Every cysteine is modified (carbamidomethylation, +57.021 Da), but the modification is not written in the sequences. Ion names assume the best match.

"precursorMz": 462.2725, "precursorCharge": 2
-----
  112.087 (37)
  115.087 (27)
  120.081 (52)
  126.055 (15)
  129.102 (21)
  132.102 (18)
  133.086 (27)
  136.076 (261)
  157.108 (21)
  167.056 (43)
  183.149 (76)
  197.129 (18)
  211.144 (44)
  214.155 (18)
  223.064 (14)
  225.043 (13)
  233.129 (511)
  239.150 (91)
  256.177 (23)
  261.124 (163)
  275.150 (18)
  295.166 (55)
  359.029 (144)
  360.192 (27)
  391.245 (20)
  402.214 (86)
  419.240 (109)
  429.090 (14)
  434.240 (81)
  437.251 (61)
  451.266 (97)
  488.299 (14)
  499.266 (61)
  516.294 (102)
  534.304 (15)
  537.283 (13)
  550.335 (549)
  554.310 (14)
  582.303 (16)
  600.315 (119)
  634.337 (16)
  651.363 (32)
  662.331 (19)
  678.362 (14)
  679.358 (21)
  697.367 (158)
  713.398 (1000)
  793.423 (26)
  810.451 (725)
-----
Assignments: 132.10 -> y1; 295.17 -> y2; 451.27 -> y3; 550.34 -> y4; 713.40 -> y5; 810.45 -> y6; 211.14 -> b2; 434.24 -> y3-NH3; 793.42 -> y6-NH3; 183.15 -> a2; 233.13 -> int(PY-CO); 256.18 -> int(VR); 261.12 -> int(PY); 360.19 -> int(PYV); 419.24 -> int(YVR); 516.29 -> int(PYVR); 582.30 -> int(YVRY); 679.36 -> int(PYVRY); 112.09 -> immonium R-NH3; 136.08 -> immonium Y
Assignment: IPYVRYL - 0.99
Modifications: none; Chemical formula: C46H70N10O10; Precursor mass error: +3.0 ppm; Share of listed intensity explained: 77%; Bond coverage: 6 of 6; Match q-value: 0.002; Source protein: Alpha-S2-casein (CSN1S2, P02663); Position in protein: 216-222; Neutral mass: 922.530 Da; Termini: one end was not made by the enzyme; Stretches of unproven order: none

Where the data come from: Sample: Equus caballus. The proteins had been digested by trypsin. Instrument: Q Exactive.